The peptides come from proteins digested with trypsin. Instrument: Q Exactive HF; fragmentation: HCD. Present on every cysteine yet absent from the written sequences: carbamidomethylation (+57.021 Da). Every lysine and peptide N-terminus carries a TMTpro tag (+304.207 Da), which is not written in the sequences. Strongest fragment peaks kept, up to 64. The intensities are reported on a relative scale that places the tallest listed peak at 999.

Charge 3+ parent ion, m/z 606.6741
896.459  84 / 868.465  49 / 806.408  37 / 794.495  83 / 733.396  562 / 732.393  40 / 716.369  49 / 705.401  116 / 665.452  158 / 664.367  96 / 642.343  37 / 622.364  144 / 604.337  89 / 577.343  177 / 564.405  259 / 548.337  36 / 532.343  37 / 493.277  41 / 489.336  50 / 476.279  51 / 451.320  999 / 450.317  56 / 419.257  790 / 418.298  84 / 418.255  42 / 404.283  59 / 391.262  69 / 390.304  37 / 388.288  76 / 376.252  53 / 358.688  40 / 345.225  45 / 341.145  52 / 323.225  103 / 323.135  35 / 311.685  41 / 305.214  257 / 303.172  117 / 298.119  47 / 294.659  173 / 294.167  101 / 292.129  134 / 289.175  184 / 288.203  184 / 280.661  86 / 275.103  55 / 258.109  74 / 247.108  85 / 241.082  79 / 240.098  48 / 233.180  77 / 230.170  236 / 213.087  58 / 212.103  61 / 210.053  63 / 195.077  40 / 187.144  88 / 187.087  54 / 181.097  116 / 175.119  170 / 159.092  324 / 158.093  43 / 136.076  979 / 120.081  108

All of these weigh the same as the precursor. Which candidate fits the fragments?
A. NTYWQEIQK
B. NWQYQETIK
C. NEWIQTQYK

Choice B (NWQYQETIK). Matches among the b and y ions: 2 for A, 7 for B and 2 for C.

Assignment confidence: 0.99
Peak assignments:
y1 451.320
imm Y 136.076
b1 419.257
b3 733.396
imm W 159.092
y2 564.405
tag ion 305.214
a2 577.343
y3 665.452
internal QY 292.129
a3 705.401
b4 896.459
y4 794.495
internal QE 258.109
a1 391.262
b3-NH3 716.369
a4 868.465
internal QE-H2O 240.098